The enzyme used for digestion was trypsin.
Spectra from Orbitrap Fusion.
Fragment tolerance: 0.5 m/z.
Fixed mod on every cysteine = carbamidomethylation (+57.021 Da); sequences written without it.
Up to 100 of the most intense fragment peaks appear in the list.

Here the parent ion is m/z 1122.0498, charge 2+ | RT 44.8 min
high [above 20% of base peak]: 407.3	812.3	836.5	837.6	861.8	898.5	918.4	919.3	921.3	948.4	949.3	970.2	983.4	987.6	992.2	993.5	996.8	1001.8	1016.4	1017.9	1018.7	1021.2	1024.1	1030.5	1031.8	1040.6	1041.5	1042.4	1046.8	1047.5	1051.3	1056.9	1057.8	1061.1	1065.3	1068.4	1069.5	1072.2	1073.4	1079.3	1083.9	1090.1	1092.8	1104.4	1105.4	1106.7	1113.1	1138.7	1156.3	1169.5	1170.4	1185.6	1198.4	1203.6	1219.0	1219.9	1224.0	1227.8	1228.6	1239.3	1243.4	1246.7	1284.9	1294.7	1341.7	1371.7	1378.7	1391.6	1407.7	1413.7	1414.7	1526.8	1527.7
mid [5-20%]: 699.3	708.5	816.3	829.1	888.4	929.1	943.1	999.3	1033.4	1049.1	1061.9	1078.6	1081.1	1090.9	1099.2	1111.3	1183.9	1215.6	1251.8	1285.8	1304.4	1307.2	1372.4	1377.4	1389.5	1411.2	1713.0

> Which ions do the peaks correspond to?
m/z 407.3: y3
m/z 708.5: y6
m/z 836.5: y8
m/z 1040.6: y10
m/z 1169.5: y11
m/z 1413.7: y13
m/z 1526.8: y14
m/z 1713.0: y15
m/z 1203.6: b11
m/z 1407.7: b13
m/z 1185.6: b11-H2O
m/z 1113.1: precursor-H2O(2+)
m/z 837.6: y8+i
m/z 1041.5: y10+i
m/z 1170.4: y11+i
m/z 1414.7: y13+i
m/z 1527.7: y14+i

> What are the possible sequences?
* LSAASTWLEDEGFGATTVM[+15.9949]LK	firm

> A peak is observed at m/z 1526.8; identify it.
You are looking at y14 at m/z 1526.8, which corresponds to the last 14 residues (LEDEGFGATTVMLK), charge 1+.

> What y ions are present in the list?
y3, y6, y8, y10, y11, y13, y14 and y15.

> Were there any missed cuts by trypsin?
None were missed.

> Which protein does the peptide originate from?
Hypoxia up-regulated protein 1 (HYOU1, A0A9L0R567), residues 784 to 804.